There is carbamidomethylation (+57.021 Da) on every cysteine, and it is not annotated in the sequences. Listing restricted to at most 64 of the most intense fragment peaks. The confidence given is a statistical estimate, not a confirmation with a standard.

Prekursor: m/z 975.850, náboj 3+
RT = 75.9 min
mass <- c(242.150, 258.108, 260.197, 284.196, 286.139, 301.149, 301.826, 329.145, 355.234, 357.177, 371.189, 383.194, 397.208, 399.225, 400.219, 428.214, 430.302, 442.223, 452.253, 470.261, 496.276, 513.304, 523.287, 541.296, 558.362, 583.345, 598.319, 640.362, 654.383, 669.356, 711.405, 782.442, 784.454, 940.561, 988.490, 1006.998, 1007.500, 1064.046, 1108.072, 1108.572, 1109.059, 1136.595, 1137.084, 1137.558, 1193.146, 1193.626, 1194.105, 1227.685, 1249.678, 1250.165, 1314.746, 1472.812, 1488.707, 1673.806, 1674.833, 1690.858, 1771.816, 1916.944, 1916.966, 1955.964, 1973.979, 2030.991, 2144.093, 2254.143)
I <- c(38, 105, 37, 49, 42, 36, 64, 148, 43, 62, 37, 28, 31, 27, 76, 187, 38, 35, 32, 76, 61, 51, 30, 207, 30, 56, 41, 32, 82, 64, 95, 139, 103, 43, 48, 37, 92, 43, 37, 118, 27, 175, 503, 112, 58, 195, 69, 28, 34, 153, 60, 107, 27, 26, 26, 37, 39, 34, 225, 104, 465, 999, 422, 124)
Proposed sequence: AADAVLLGAIGGPEW(+31.99)GTSSTVRPEQGLLK
Confidence: 90%
PTMs: dioxidation on W15
Formula: C128H209N35O43
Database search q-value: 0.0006
From protein: 3-isopropylmalate dehydrogenase (LEU1, Q6TWC4)
Taxon: Sordaria macrospora
Residues whose order the peaks leave open: A1-D3, P13-E14, G16-T17, S19-V21, P23-E24, G26-L27, L28-K29
Fragment matches: int. LGA (242.15); b3 (258.11); y2 (260.20); int. AVL (284.20); int. DAV (286.14); a4 (301.15); b4 (329.15); int. LLGA (355.23); int. ADAV (357.18); int. DAVL (399.23); a5 (400.22); b5 (428.21); y4 (430.30); a6 (513.30); b6-H2O (523.29); b6 (541.30); y5 (558.36); b7 (654.38); b8 (711.41); b9 (782.44); y7 (784.45); y8 (940.56); y19-H2O²⁺ (1007.00); y19-NH3²⁺ (1007.50); y20-NH3²⁺ (1064.05); y21²⁺ (1108.07); y22²⁺ (1136.60); y11 (1227.69); y24²⁺ (1249.68); y12 (1314.75); y14 (1472.81); y15 (1690.86); y17 (1916.97); y18-H2O (1955.96); y18 (1973.98); y19 (2030.99); y20 (2144.09); y22-H2O (2254.14)

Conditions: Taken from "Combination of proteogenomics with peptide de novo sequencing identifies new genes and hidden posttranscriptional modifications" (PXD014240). The sample is from Sordaria macrospora. Sample details: strain: R19027 (wild type); genotype: wild type; genome: PRJNA391581; material: mycelium; time: 7 days; medium: BMM liquid medium; method: trypsin digestion, pH 8. Proteins were digested with trypsin.